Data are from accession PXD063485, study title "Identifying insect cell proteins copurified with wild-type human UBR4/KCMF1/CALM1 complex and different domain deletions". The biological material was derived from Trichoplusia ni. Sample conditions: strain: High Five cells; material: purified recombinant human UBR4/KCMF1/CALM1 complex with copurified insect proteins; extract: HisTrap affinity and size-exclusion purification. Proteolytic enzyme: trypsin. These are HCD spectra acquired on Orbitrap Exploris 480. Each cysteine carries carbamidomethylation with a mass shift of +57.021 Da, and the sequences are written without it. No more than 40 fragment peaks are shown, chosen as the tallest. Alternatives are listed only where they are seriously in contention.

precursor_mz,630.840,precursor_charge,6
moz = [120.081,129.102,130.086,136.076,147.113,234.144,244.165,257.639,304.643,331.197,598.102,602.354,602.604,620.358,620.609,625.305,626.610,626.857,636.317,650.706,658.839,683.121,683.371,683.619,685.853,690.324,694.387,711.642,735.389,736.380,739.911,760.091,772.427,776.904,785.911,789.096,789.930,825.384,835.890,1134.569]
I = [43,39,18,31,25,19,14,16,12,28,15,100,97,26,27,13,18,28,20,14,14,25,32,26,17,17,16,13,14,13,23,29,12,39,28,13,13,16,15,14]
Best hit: ADRGPQAELLHQVHFMSNPIHLRQARSVLLSMK
How sure: highly likely, 90%
Modified residues: none
Formula: C165H271N53O45S2
Monoisotopic mass: 3778.9988 Da
Share of listed intensity explained: 27%
Bond coverage: 8 of 32
Stretches of unproven order: A1-Q6, A7-E8, L9-Q12, S17-M32
Annotation: 120.081 -> imm. F | 129.102 -> y1-18 | 130.086 -> y1-17 | 147.113 -> y1 | 304.643 -> b6-17^2 | 625.305 -> b6 | 650.706 -> y17^3 | 658.839 -> b12^2 | 694.387 -> y18^3 | 776.904 -> b14^2 | 789.096 -> y20^3 | 825.384 -> b8